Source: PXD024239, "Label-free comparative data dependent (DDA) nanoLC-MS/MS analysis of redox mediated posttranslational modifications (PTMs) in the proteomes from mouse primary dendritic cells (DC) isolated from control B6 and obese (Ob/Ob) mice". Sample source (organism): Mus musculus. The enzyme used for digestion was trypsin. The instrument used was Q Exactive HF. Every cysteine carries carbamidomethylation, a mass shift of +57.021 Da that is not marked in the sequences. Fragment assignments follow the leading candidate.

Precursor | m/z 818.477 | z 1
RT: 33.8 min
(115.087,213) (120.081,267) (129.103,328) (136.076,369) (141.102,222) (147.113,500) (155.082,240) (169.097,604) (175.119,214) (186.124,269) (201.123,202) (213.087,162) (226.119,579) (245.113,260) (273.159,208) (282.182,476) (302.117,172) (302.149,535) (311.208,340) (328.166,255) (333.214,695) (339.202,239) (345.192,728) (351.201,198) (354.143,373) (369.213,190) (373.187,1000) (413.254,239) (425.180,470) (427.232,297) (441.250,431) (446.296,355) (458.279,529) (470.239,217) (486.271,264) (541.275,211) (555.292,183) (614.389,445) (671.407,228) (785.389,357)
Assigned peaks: immonium F 120.08 | y1-H2O 129.10 | y1 147.11 | internal GPA 226.12 | internal PAL 282.18 | b3 302.15 | y3 333.21 | internal GPAL 339.20 | a4 345.19 | internal PALS 369.21 | b4 373.19 | y4 446.30 | a5 458.28 | b5 486.27 | b6-H2O 555.29 | y6 614.39 | y7 671.41
Proposed peptide: FGPALSVK (very high, 99%)
PTMs: none; Chemical formula: C39H63N9O10; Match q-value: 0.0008; Neutral mass: 817.470 Da